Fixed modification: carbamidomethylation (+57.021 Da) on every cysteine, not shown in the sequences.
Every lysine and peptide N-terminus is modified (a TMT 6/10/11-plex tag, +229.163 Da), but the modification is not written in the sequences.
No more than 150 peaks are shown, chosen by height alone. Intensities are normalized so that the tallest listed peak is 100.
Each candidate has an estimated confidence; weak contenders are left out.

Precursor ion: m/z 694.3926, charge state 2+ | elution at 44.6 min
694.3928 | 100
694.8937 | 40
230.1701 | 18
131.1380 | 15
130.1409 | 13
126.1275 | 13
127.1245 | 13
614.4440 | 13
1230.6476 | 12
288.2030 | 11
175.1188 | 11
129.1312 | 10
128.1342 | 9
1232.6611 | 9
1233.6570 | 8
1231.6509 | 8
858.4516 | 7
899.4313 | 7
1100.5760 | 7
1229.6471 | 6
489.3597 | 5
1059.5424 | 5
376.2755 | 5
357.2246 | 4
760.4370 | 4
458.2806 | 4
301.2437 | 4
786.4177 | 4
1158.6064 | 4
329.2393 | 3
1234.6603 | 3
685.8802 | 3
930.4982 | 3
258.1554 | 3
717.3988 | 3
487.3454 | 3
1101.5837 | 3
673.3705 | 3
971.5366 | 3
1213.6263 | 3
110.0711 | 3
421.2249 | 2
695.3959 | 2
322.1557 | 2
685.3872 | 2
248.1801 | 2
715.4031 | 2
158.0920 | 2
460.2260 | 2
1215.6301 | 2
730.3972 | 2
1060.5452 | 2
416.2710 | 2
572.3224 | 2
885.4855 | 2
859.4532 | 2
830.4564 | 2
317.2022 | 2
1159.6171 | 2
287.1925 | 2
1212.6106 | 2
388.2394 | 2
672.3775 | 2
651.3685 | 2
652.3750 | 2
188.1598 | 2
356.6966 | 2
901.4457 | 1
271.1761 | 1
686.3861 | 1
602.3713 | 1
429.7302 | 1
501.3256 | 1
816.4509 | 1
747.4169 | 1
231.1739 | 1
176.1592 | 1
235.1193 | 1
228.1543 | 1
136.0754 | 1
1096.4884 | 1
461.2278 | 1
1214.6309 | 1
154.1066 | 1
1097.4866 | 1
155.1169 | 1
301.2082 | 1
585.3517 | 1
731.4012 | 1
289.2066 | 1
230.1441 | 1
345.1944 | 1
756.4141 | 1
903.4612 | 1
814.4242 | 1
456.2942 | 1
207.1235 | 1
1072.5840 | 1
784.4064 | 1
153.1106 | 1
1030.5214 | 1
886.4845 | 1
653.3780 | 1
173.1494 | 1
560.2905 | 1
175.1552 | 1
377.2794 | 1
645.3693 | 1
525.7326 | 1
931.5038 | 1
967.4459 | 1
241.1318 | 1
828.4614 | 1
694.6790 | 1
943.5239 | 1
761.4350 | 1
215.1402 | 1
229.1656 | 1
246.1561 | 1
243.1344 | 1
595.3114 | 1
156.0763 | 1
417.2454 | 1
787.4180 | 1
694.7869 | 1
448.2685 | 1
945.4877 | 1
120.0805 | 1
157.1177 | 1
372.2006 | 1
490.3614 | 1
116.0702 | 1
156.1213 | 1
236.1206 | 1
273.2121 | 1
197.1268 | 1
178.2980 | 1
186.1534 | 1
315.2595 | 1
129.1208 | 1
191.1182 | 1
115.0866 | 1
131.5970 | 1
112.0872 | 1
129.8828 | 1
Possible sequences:
  VENTGQLEIR (99%)
Modified residues: only the fixed ones
Molecular formula: C56[13C]4H103N16[15N]O20
Calculated monoisotopic mass: 1386.7670 Da
Protein's organism: Mus musculus
Neutral mass: 1386.771 Da
Residues whose order the peaks leave open: none
Identified fragments: imm R-NH3 112.0872, reporter 126.1275, reporter 127.1245, reporter 128.1342, reporter 129.1312, reporter 130.1409, reporter 131.1380, y1-NH3 158.0920, y1 175.1188, intact tag 230.1701, intact tag isotope 231.1739, y2-NH3 271.1761, y2 288.2030, y2 isotope 289.2066, a1 301.2437, b1 329.2393, y3 417.2454, b2 458.2806, b3 572.3224, b4 673.3705, prec-H2O++ 685.3872, prec-NH3++ 685.8802, prec-NH3++ isotope 686.3861, prec++ 694.3928, prec++ isotope 694.8937, prec++ 2nd isotope 695.3959, y6 715.4031, b5 730.3972, b5 isotope 731.4012, y7 816.4509, a6 830.4564, b6 858.4516, b6 isotope 859.4532, y8 930.4982, y8 isotope 931.5038, b7 971.5366, y9 1059.5424, y9 isotope 1060.5452, a8 1072.5840, b8 1100.5760, b8 isotope 1101.5837

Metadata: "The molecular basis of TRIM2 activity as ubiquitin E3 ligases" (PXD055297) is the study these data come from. Species listed for the study: Homo sapiens and Mus musculus. Sample conditions: method: TMT isobaric labelling, high pH reversed-phase fractionation, nanoLC-MS/MS DDA; fraction: fraction 7. The proteins underwent trypsin digestion. Note that fragmentation was by HCD.